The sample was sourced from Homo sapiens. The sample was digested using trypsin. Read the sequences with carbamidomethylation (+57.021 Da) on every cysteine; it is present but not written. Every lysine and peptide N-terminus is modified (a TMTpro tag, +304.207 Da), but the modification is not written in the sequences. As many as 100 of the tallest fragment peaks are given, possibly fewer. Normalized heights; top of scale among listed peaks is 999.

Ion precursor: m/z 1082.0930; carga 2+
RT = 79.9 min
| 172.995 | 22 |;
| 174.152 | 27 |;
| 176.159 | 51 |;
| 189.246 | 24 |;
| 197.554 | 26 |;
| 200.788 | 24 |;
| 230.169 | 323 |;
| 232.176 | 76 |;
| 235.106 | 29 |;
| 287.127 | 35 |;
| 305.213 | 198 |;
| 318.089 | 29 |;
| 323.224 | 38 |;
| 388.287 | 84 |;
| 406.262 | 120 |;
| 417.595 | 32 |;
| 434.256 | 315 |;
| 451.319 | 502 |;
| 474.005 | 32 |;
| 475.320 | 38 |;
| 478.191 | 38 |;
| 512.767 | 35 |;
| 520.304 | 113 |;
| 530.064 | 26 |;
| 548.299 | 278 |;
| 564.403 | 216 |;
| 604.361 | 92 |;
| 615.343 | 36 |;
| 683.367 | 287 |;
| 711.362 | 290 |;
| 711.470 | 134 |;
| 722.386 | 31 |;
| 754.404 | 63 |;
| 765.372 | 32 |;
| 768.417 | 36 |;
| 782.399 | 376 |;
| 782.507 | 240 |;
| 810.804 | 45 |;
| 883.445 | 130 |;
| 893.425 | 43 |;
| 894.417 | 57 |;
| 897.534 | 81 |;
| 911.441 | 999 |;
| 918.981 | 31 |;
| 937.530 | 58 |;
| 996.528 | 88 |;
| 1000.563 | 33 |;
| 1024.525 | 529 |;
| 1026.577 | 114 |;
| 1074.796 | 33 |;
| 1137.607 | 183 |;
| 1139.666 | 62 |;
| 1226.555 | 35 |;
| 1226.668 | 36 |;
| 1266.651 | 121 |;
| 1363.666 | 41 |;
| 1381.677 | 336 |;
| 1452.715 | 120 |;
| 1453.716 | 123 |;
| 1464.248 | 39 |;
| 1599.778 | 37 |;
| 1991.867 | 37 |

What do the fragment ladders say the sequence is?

Converting the precursor at m/z 1082.0930 (2+) to neutral mass gives 2162.171 Da.

We read the y series from the C-terminus, starting from water plus a proton (19.018):
y1 451.319: +432.301 = K(+304.21)
y2 564.403: +113.084 = L/I
y3 711.470: +147.067 = F
y4 782.507: +71.037 = A
y5 897.534: +115.027 = D
y6 1026.577: +129.043 = E
y7 1139.666: +113.089 = L/I
Step from the last y ion to MH+: 1023.51 = residues not identified by this step

b ions, from the N-terminus, starting at a proton (1.007):
b1 434.256: +433.249 = E with the terminal +304.21
b2 548.299: +114.043 = N
b3 711.362: +163.063 = Y
b4 782.399: +71.037 = A
b5 911.441: +129.042 = E
b6 1024.525: +113.084 = L/I
b7 1137.607: +113.082 = L/I
b8 1266.651: +129.044 = E
b9 1381.677: +115.026 = D
b10 1452.715: +71.038 = A
b11 1599.778: +147.063 = F
Step from the last b ion to MH+ less water: 545.39 = a gap that may be K(+304.21) + L/I (this step gives no order)

Calculated mass 2162.176 Da; matched peptide ENYAELLEDAFLK. Note that the steps do not separate L from I.

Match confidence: almost certain
Ions assigned:
235.11  internal YA
305.21  tag ion
406.26  a1
434.26  b1
451.32  y1
478.19  internal NYAE
520.30  a2
548.30  b2
564.40  y2
683.37  a3
711.36  b3
711.47  y3
754.40  a4
765.37  b4-NH3
782.40  b4
782.51  y4
883.45  a5
893.43  b5-H2O
894.42  b5-NH3
897.53  y5
911.44  b5
996.53  a6
1024.53  b6
1026.58  y6
1137.61  b7
1139.67  y7
1266.65  b8
1363.67  b9-H2O
1381.68  b9
1452.72  b10
1453.72  b10+i
1599.78  b11